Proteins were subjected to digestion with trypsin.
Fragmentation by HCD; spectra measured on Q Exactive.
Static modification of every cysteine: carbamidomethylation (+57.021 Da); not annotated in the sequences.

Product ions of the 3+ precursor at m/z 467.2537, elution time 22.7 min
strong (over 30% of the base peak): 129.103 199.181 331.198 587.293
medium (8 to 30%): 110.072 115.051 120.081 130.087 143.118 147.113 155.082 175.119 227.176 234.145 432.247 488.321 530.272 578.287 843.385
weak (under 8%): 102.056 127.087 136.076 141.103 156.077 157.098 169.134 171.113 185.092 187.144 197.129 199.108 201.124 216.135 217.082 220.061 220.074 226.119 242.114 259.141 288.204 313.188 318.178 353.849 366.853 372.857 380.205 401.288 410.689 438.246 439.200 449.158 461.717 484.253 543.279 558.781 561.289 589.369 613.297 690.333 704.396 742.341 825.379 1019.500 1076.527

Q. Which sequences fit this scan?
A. IIPGSK[+114.0429]EETPSK (0.99)

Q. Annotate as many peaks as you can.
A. imm E at 102.056, internal-PG-28 at 127.087, y1-18 at 129.103, y1-17 at 130.087, y1 at 147.113, internal-PG at 155.082, y3-18^2+ at 157.098, internal-TP-28 at 171.113, internal-PS at 185.092, internal-TP at 199.108, a2 at 199.181, y2-18 at 216.135, b2 at 227.176, y2 at 234.145, internal-PGS at 242.114, y3-18 at 313.188, y3 at 331.198, y4 at 432.247, internal-PGSK[+114.0429] at 484.253, y5-18 at 543.279, y5 at 561.289, y10-18^2+ at 578.287, y10^2+ at 587.293, internal-PGSK[+114.0429]E at 613.297, y6 at 690.333, internal-PGSK[+114.0429]EE at 742.341, y8 at 1019.500, y9 at 1076.527

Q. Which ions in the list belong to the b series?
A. b2.